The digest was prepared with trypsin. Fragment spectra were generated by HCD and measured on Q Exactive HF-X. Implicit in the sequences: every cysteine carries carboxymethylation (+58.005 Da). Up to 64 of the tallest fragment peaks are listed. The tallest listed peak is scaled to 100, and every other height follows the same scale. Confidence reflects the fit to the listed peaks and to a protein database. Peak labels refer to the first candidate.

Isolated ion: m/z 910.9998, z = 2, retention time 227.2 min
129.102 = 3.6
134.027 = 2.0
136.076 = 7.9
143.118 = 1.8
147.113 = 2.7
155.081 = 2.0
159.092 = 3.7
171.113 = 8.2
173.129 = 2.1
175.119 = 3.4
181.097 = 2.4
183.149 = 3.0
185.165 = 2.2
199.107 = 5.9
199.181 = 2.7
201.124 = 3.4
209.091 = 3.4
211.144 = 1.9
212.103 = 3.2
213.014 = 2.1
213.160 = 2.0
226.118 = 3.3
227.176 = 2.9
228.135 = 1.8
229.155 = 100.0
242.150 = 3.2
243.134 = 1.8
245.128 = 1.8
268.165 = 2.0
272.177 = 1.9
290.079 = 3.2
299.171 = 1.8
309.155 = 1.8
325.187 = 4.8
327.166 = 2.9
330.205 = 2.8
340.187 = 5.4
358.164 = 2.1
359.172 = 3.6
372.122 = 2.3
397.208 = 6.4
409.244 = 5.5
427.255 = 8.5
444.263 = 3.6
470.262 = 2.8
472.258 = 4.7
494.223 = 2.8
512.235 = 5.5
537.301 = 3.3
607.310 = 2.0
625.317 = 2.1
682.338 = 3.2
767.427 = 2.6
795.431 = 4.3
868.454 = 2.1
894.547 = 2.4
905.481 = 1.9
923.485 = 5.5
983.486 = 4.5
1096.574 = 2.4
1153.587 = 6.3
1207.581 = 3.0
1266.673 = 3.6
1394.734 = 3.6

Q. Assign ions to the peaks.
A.
* 143.12 = GL-CO internal
* 155.08 = PG internal
* 171.11 = GL internal
* 181.10 = PT-H2O internal
* 199.11 = PT internal
* 211.14 = y2-H2O+
* 212.10 = PN internal
* 226.12 = QP internal
* 228.14 = NL internal
* 229.16 = y2+
* 242.15 = IQ internal
* 243.13 = LE internal
* 245.13 = b2+
* 268.17 = LPG internal
* 299.17 = GIQ internal
* 309.16 = QPT-H2O internal
* 325.19 = PNL internal
* 327.17 = QPT internal
* 330.21 = y3+
* 358.16 = LED internal
* 359.17 = b3+
* 397.21 = PGLE internal
* 409.24 = y4-H2O+
* 427.26 = y4+
* 444.26 = a4+
* 472.26 = b4+
* 512.24 = PGLED internal
* 537.30 = y5-H2O+
* 625.32 = PGLEDL internal
* 868.45 = b8+
* 983.49 = b9+
* 1096.57 = b10+
* 1153.59 = b11+
* 1266.67 = b12+
* 1394.73 = b13+

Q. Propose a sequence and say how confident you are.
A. FPNLPGLEDLGIQPTPL
How sure: strong
Other candidates: none close

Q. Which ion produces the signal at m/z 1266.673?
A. m/z 1266.673 is b12+: the first 12 residues (FPNLPGLEDLGI), charge 1+.